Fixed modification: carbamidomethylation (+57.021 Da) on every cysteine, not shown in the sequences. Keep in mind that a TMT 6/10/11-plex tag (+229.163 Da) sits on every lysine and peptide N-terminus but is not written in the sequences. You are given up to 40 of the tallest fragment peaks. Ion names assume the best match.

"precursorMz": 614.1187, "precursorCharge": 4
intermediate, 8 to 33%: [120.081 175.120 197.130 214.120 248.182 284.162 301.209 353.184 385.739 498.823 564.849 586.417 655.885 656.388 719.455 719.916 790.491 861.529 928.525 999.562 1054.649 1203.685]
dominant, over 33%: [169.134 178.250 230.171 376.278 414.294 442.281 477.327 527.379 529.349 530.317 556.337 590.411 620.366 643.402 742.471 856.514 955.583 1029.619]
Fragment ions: 169.13 internal VP-CO | 197.13 internal VP | 214.12 internal VN | 230.17 whole tag | 284.16 internal PVS | 301.21 b1 | 376.28 y1 | 477.33 y2 | 530.32 b3 | 590.41 y3 | 643.40 b4 | 719.46 y4 | 742.47 b5 | 790.49 y5 | 856.51 b6 | 861.53 y6 | 955.58 b7 | 1029.62 y8 | 1054.65 b8 | 1203.69 y10
Sequence: AQTIVNVVPVSSPAAAELTK (confident, 99%)
Modified residues: only the fixed ones; Formula: C104[13C]8H191N25[15N]2O33; Bonds covered: 15 of 19; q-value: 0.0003; Protein match: Nucleotide sugar dehydrogenase (Dhaf_4504, B8FWK7); Location: 211-230; Organism: Desulfitobacterium hafniense; Precursor neutral mass: 2452.446 Da; Cleavage: one end was not made by the enzyme; Order not fixed by the main ion series: Q2-T3, P9-V10, P13-A14

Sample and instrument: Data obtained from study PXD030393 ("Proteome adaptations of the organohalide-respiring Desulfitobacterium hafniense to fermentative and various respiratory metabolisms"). Derived from Desulfitobacterium hafniense DCB-2. Experimental condition: strain: DCB-2; material: cells; extract: OFF-Gel peptide fraction; fraction: 07. Protease used: trypsin. Fragmentation by HCD; spectra measured on Orbitrap Fusion Lumos.